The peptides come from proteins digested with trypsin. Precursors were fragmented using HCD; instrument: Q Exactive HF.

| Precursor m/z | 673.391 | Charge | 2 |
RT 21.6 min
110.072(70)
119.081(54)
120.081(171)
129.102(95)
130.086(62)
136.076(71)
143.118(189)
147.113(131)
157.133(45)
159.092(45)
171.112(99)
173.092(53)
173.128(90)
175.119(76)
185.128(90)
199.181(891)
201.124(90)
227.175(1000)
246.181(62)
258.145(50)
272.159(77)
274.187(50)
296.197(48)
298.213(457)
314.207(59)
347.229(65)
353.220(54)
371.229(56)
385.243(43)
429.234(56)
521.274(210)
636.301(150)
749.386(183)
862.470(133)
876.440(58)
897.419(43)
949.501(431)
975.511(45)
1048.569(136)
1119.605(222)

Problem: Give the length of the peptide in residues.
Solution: The peptide is 12 residues long.

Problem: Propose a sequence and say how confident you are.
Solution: LLAVSLLDC[Propionamide]TVK - 0.90

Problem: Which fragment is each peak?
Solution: {"129.102": "y1-H2O", "130.086": "y1-NH3", "143.118": "int. AV-CO", "147.113": "y1", "157.133": "int. LA-CO", "171.112": "int. AV", "173.128": "int. SL-CO", "185.128": "int. LA", "199.181": "a2", "201.124": "int. SL", "227.175": "b2", "246.181": "y2", "258.145": "int. AVS", "296.197": "int. SLL-H2O", "298.213": "b3", "314.207": "int. SLL", "347.229": "y3", "371.229": "int. LAVS", "429.234": "int. SLLD", "521.274": "y4", "636.301": "y5", "749.386": "y6", "862.470": "y7", "949.501": "y8", "1048.569": "y9", "1119.605": "y10"}

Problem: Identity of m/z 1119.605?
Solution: The peak at m/z 1119.605 is y10: the last 10 residues (AVSLLDCTVK), charge 1+.

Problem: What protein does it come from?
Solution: WD repeat-containing protein 3 (WDR3, Q9UNX4), residues 563 to 574.

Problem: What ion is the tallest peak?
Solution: The ion b2 accounts for m/z 227.175: the first 2 residues (LL), charge 1+.